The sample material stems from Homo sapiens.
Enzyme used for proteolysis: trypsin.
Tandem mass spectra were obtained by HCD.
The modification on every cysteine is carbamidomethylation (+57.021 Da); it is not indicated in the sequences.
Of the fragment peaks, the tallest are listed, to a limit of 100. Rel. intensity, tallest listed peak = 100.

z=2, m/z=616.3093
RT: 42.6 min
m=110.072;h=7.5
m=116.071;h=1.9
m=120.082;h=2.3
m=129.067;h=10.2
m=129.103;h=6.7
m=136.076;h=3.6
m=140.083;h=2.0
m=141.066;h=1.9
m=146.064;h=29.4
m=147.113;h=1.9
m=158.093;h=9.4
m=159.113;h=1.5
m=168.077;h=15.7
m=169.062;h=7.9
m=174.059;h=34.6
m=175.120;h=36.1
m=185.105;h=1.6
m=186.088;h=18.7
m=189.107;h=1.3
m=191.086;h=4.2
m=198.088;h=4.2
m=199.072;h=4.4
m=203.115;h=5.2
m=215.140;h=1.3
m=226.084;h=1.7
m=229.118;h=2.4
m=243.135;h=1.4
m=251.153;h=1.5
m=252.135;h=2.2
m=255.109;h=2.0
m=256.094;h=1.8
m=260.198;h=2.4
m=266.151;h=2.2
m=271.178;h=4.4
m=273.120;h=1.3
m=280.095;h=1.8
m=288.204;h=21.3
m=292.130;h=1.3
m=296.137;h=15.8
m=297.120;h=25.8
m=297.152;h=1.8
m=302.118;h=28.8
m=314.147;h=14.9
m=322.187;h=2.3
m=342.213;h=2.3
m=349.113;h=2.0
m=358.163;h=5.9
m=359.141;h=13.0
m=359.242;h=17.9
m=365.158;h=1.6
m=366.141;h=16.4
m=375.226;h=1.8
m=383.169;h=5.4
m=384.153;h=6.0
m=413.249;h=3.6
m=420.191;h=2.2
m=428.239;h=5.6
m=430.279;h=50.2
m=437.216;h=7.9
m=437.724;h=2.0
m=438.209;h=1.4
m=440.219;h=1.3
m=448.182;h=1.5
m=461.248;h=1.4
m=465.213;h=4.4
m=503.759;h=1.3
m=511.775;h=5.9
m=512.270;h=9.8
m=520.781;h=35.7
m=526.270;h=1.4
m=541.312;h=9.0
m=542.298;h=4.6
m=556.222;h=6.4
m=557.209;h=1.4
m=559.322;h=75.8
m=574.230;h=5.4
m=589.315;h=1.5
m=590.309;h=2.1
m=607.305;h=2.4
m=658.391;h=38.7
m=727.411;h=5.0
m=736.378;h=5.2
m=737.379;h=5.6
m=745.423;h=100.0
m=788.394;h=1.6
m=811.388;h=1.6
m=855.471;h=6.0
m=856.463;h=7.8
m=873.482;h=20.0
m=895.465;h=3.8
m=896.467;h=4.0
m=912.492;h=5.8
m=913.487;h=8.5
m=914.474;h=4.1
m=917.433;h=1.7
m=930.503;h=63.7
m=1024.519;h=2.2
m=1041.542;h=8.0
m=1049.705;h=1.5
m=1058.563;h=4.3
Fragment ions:
175.120,y1 +R
288.204,y2 +L
359.242,y3 +A
430.279,y4 +A
559.322,y5 +E
658.391,y6 +V
745.423,y7 +S
873.482,y8 +Q
930.503,y9 +G
1058.563,y10 +Q
174.059,b1 +[Acetyl]-M
302.118,b2 +Q
359.141,b3 +G
574.230,b5 +QS
158.093,y1-NH3
271.178,y2-NH3
342.213,y3-NH3
413.249,y4-NH3
541.312,y5-H2O
542.298,y5-NH3
727.411,y7-H2O
855.471,y8-H2O
856.463,y8-NH3
428.239,y8-H2O++
912.492,y9-H2O
1041.542,y10-NH3
520.781,y10-H2O++
556.222,b5-H2O
557.209,b5-NH3
146.064,a1
607.305,precursor-H2O++
186.088,QG internal
229.118,VE internal
255.109,GQS-H2O internal
273.120,GQS internal
314.147,QGQ internal
Interpretation: [Acetyl]-MQGQSVEAALR (99%)
Formula: C50H86N16O18S; Calculated mass: 1230.6027 Da; Error: +1.1 ppm; Stretches of unproven order: none